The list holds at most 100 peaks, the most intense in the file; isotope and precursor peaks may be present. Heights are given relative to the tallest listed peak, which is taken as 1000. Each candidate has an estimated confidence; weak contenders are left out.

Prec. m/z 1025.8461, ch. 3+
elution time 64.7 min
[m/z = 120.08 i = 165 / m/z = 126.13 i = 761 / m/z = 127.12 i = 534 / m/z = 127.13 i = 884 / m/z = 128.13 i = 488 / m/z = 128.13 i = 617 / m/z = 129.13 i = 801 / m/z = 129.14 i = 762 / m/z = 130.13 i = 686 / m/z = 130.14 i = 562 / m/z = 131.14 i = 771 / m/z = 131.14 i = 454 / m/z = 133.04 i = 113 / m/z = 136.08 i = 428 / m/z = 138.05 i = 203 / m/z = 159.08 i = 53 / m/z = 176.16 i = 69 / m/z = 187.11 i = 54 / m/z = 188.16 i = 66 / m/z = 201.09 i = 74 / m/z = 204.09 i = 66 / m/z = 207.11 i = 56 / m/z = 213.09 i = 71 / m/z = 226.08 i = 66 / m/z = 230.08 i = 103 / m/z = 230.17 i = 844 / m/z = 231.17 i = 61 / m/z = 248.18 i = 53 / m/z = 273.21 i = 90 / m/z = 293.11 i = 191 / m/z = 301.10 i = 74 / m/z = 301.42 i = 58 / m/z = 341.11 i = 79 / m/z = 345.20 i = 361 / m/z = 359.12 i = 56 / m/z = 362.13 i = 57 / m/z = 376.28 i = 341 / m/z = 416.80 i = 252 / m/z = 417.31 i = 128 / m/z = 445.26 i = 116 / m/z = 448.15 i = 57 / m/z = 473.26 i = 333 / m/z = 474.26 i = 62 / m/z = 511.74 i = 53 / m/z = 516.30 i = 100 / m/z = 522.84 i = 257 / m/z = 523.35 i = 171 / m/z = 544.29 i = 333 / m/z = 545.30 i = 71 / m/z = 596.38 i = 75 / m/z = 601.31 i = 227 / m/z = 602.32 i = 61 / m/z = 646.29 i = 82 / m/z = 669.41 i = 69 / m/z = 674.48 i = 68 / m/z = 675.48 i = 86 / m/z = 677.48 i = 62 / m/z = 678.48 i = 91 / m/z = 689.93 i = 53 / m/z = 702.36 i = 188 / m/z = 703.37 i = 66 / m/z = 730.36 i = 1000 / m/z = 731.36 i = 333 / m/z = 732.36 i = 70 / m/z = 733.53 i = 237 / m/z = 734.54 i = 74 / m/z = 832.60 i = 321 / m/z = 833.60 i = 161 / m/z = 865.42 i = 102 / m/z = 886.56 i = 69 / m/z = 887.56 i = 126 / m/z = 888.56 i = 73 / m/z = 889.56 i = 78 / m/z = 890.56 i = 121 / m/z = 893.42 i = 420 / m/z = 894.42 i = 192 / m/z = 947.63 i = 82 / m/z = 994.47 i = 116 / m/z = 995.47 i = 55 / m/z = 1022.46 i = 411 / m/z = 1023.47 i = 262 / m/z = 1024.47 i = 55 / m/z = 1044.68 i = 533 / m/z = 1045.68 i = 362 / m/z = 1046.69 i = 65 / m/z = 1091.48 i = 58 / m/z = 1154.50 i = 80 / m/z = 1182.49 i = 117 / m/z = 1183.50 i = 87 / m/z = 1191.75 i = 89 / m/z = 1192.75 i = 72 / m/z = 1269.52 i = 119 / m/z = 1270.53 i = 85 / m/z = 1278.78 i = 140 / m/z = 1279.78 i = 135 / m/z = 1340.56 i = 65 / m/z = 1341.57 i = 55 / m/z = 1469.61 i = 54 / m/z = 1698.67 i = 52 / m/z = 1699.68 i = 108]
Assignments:
ion	m/z
y1+ +K[+229.1629]	376.28
y2+ +K[+229.1629]	733.53
y3+ +V	832.60
y3++	416.80
y4+ +D	947.63
y5+ +P	1044.68
y5++	522.84
y6+ +F	1191.75
y6++	596.38
y7+ +S	1278.78
b1+ +[+229.1629]-D	345.20
b2+ +Q	473.26
b3+ +A	544.29
b4+ +G	601.31
b5+ +E	730.36
b6+ +Y	893.42
b7+ +E	1022.46
b8+ +C[+57.0215]	1182.49
b9+ +S	1269.52
b10+ +A	1340.56
b11+ +E	1469.61
b13+ +ND	1698.67
a2+	445.26
a3+	516.30
a5+	702.36
a6+	865.42
a7+	994.47
a8+	1154.50
int SA	159.08
int VS	187.11
int AE	201.09
int PD	213.09
int ND	230.08
int EY	293.11
int END-H2O	341.11
int END	359.12
int EC[+57.0215]SA	448.15
int PDVK[+229.1629]	669.41
imm F	120.08
imm C(cam)	133.04
imm Y	136.08
whole tag	230.17
tag reporter	126.13
tag reporter	127.12
tag reporter	127.13
tag reporter	128.13
tag reporter	128.13
tag reporter	129.13
tag reporter	129.14
tag reporter	130.13
tag reporter	130.14
tag reporter	131.14
tag reporter	131.14
whole tag isotope	231.17
y3++ isotope	417.31
b2+ isotope	474.26
y5++ isotope	523.35
b3+ isotope	545.30
b4+ isotope	602.32
a5+ isotope	703.37
b5+ isotope	731.36
b5+ 2nd isotope	732.36
y2+ isotope	734.54
y3+ isotope	833.60
b6+ isotope	894.42
a7+ isotope	995.47
b7+ isotope	1023.47
b7+ 2nd isotope	1024.47
y5+ isotope	1045.68
y5+ 2nd isotope	1046.69
b8+ isotope	1183.50
y6+ isotope	1192.75
b9+ isotope	1270.53
y7+ isotope	1279.78
b10+ isotope	1341.57
Hits: {"[+229.1629]-DQAGEYEC[+57.0215]SAENDVSFPDVK[+229.1629]K[+229.1629]": "99%"}
Formula: C124[13C]12H210N29[15N]3O46S; Theoretical neutral mass: 3074.5111 Da; Precursor mass error: +1.7 ppm; Matched intensity: 90%; Bond coverage: 19 of 20; Taxon: Mus musculus; Measured neutral mass: 3074.516 Da

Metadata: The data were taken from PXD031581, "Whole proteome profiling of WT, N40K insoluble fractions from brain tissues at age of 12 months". Species of origin: Mus musculus. The sample: run type: fraction series; material: hippocampus; time: 12 months of age; extract: RIPA-insoluble fraction (8 M urea, 2% SDS); tmt mix: wild type and N40K transgenic; fraction: 30. Digestion: trypsin. Note that the data were acquired on Q Exactive HF with HCD fragmentation.